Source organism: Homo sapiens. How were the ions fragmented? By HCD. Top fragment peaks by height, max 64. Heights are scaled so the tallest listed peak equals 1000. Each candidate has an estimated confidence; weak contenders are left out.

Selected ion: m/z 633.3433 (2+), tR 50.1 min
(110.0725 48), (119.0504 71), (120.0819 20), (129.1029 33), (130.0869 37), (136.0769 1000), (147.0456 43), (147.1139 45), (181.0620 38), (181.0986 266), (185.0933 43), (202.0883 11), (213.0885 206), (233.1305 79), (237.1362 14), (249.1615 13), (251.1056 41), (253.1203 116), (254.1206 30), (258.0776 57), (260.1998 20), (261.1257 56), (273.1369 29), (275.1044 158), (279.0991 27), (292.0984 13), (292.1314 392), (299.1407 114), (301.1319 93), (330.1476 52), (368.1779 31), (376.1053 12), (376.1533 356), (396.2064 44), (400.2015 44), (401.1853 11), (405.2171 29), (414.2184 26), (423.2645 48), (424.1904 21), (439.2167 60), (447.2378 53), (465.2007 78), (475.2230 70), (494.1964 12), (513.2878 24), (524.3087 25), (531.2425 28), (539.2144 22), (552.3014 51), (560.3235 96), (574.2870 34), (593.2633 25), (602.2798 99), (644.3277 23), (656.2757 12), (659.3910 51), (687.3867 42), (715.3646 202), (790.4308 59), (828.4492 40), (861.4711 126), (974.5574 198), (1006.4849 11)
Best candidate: YQIAMVHYIK (confident, 99%)
Modifications: none; Molecular formula: C60H92N14O14S; Calculated mass: 1264.6638 Da; Taxon: Homo sapiens; Order taken from the database: Y1-Q2
Marked peaks:
(110.0725 48) = H immonium, (119.0504 71) = n/a, (120.0819 20) = n/a, (129.1029 33) = y(1)-H2O, (130.0869 37) = y(1)-NH3, (136.0769 1000) = Y immonium, (147.0456 43) = n/a, (147.1139 45) = y(1), (181.0620 38) = n/a, (181.0986 266) = n/a, (185.0933 43) = n/a, (202.0883 11) = n/a, (213.0885 206) = n/a, (233.1305 79) = n/a, (237.1362 14) = int. VH, (249.1615 13) = n/a, (251.1056 41) = n/a, (253.1203 116) = n/a, (254.1206 30) = n/a, (258.0776 57) = n/a, (260.1998 20) = y(2), (261.1257 56) = n/a, (273.1369 29) = int. HY-CO, (275.1044 158) = b(2)-NH3, (279.0991 27) = n/a, (292.0984 13) = n/a, (292.1314 392) = b(2), (299.1407 114) = n/a, (301.1319 93) = int. HY, (330.1476 52) = n/a, (368.1779 31) = int. MVH, (376.1053 12) = n/a, (376.1533 356) = n/a, (396.2064 44) = n/a, (400.2015 44) = int. VHY, (401.1853 11) = n/a, (405.2171 29) = b(3), (414.2184 26) = int. HYI, (423.2645 48) = y(3), (424.1904 21) = n/a, (439.2167 60) = int. AMVH, (447.2378 53) = n/a, (465.2007 78) = n/a, (475.2230 70) = n/a, (494.1964 12) = n/a, (513.2878 24) = int. VHYI, (524.3087 25) = n/a, (531.2425 28) = int. MVHY, (539.2144 22) = n/a, (552.3014 51) = n/a, (560.3235 96) = y(4), (574.2870 34) = n/a, (593.2633 25) = n/a, (602.2798 99) = n/a, (644.3277 23) = n/a, (656.2757 12) = n/a, (659.3910 51) = y(5), (687.3867 42) = n/a, (715.3646 202) = n/a, (790.4308 59) = y(6), (828.4492 40) = n/a, (861.4711 126) = y(7), (974.5574 198) = y(8), (1006.4849 11) = b(8)